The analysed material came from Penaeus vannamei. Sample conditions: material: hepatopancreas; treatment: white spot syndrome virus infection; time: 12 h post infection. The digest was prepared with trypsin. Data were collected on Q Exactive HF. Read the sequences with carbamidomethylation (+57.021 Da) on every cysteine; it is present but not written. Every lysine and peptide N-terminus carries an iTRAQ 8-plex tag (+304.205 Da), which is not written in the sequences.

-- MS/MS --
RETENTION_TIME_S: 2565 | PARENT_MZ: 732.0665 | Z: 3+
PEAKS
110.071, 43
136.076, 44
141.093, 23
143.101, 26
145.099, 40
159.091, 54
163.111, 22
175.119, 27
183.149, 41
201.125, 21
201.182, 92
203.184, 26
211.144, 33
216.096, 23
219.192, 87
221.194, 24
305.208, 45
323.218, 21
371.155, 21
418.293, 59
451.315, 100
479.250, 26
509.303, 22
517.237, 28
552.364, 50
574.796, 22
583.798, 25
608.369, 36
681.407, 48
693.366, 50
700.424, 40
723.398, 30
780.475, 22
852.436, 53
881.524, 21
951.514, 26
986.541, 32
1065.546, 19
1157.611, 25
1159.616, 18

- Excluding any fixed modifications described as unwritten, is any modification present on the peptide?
  Yes. Modification(s): deamidation on N4.

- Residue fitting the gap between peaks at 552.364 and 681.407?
  Subtraction gives 129.043, which matches the residue mass of glutamate (E) (129.043).

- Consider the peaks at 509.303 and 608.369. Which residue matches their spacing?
  Peak-to-peak difference 99.066; matches valine (V), residue mass 99.068.

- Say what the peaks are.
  [(451.32, "y1"), (552.36, "y2"), (681.41, "y3"), (780.48, "y4"), (881.52, "y5"), (509.30, "b2"), (608.37, "b3"), (723.40, "b4"), (852.44, "b5"), (951.51, "b6"), (1065.55, "b7")]

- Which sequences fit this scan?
  GFVN[+0.9840]EVNTFTVETK 0.99

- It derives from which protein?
  Putative filamin-A isoform X3 (C7M84_021887, A0A423U897), residues 840 to 853.